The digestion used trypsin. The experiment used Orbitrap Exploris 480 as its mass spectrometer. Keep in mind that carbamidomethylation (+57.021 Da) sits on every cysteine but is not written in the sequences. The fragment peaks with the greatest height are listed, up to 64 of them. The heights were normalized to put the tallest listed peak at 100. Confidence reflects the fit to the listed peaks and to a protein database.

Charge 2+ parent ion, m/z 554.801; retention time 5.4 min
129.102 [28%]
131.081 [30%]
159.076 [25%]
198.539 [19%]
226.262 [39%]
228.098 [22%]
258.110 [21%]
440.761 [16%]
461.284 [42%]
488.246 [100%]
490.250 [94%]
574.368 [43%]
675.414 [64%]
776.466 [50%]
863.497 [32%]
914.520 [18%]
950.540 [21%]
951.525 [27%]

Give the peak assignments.
461.284: y4, 574.368: y5 +I, 675.414: y6 +T, 776.466: y7 +T, 863.497: y8 +S, 159.076: b2 +GT, 129.102: y1-H2O, 228.098: b3-H2O, 131.081: a2

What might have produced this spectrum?
GTSSTTITGRK
Certainty: 0.99

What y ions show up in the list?
y4, y5, y6, y7 and y8.

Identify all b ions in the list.
b2.

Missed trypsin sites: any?
It contains 1, located after R10.